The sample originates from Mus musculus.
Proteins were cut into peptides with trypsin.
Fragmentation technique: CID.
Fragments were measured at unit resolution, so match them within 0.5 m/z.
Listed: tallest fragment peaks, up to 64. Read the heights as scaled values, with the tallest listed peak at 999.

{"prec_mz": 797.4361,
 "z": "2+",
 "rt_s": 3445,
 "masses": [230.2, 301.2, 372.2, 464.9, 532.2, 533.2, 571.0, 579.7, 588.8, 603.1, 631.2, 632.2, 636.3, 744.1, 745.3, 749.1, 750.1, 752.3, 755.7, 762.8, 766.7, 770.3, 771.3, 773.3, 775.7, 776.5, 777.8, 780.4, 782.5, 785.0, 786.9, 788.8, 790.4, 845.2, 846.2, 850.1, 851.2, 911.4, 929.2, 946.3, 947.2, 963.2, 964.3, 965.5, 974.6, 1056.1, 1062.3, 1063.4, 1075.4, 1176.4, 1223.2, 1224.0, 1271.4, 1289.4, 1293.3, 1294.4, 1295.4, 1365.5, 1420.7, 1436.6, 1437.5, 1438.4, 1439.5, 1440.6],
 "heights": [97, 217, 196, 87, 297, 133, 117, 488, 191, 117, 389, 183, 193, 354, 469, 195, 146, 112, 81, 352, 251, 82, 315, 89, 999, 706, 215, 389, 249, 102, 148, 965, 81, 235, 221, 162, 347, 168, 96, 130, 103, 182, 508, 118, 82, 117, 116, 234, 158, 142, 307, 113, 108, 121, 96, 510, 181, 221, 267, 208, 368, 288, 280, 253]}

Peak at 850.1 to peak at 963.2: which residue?
Peak-to-peak difference 113.1; matches leucine or isoleucine (L/I), residue mass 113.1.

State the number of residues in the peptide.
A total of 12 residues.

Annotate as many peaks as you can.
y6 749.1
y7 +T 850.1
y8 +L 963.2
y9 +V 1062.3
y11 +AC[Carbamidomethyl] 1293.3
b1 +[TMT6plex]-A 301.2
b2 +A 372.2
b3 +C[Carbamidomethyl] 532.2
b4 +V 631.2
b5 +L 744.1
b6 +T 845.2
b7 +T 946.3
b10-NH3 1271.4
a4 603.1
b3 iso1 533.2
b4 iso1 632.2

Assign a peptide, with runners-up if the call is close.
* [TMT6plex]-AAC[Carbamidomethyl]VLTTQTLMR (confidence 99%)

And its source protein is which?
Disco-interacting protein 2 homolog B (Dip2b, Q3UH60), residues 1098 to 1109.